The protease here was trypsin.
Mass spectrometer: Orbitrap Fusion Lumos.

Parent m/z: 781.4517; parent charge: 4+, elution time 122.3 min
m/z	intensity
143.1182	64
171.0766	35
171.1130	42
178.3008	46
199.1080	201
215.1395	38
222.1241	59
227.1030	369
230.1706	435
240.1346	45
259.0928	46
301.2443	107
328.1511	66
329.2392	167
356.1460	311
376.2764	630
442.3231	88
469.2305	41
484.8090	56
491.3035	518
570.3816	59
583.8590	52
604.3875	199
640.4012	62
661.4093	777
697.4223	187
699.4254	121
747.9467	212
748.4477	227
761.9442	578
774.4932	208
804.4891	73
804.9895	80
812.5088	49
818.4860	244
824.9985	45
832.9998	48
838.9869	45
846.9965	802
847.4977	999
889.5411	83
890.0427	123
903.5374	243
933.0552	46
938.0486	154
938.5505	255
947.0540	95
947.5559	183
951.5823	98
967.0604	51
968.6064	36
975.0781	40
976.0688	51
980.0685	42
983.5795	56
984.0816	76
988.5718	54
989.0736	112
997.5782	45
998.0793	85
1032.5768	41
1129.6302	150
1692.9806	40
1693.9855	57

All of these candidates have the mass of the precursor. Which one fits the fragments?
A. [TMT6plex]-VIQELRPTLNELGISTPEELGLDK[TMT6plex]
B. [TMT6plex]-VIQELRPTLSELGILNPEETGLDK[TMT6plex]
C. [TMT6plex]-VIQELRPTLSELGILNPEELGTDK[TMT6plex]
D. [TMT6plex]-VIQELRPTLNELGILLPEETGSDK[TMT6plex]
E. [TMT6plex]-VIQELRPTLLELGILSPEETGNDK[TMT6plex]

Candidate A. b and y ions matched to peaks: 24 for A, 16 for B, 14 for C, 17 for D and 11 for E.

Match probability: 99%
Matched peaks: y_1 (376.2764); y_2 (491.3035); y_3 (604.3875); y_4 (661.4093); y_5 (774.4932); y_6 (903.5374); y_7 (1032.5768); y_8 (1129.6302); b_1 (329.2392); b_2 (442.3231); b_3 (570.3816); b_4 (699.4254); b_5 (812.5088); b_6 (968.6064); b_6^2 (484.8090); b_8^2 (583.8590); b_9^2 (640.4012); b_10^2 (697.4223); b_11^2 (761.9442); b_12^2 (818.4860); b_13 (1692.9806); b_13^2 (846.9965); b_15^2 (947.0540); b_16^2 (997.5782); b_6-NH3 (951.5823); b_15-H2O^2 (938.0486); b_15-NH3^2 (938.5505); b_16-H2O^2 (988.5718); b_16-NH3^2 (989.0736); a_1 (301.2443); LG-CO internal (143.1182); LG internal (171.1130); PT internal (199.1080); TL internal (215.1395); PE internal (227.1030); EE internal (259.0928); TPE internal (328.1511); PEE internal (356.1460); PEEL internal (469.2305); intact tag (230.1706); b_13^2+i (847.4977); b_15^2+i (947.5559); b_16^2+i (998.0793); b_13+i (1693.9855)